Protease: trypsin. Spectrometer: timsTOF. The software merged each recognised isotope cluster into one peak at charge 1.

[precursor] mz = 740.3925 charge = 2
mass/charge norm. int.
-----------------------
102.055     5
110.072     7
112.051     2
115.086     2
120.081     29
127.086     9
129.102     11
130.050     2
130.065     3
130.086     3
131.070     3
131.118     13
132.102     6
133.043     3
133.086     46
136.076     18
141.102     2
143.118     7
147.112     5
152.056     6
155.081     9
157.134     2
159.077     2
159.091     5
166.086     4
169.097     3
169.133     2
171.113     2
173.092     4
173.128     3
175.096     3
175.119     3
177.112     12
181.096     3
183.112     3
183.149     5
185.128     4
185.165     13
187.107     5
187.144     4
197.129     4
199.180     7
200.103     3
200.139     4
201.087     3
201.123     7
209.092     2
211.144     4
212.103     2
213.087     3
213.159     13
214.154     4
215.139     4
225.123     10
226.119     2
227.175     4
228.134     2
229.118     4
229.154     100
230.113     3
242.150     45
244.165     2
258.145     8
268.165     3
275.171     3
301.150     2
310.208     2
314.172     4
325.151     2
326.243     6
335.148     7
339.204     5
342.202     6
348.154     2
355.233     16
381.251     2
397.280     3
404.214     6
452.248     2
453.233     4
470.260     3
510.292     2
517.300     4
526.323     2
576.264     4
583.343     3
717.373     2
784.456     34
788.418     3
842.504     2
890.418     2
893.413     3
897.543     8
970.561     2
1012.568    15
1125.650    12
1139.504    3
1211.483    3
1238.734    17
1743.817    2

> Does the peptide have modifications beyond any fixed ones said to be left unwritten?
No, there is none to report.

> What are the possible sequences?
VILAEFDYTAQPL
Estimated confidence: confident, 99%
Competing matches: none

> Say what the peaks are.
- 102.055: immonium E
- 120.081: immonium F
- 132.102: y_1
- 136.076: immonium Y
- 185.165: a_2
- 211.144: y_2-H2O
- 213.159: b_2
- 229.154: y_2
- 301.150: TAQ internal
- 314.172: LAE internal
- 326.243: b_3
- 339.204: y_3-H2O
- 348.154: AEF internal
- 397.280: b_4
- 526.323: b_5
- 788.418: b_7

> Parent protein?
Sulfide:quinone oxidoreductase, mitochondrial (Sqor, Q9R112), residues 388 to 400.

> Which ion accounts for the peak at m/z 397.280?
The ion observed at m/z 397.280 is b_4. It represents the first 4 residues (VILA), charge 1+.

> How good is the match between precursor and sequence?
m/z calculated: 740.3901. Resulting error: +3.2 ppm.

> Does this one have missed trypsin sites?
No missed cleavages.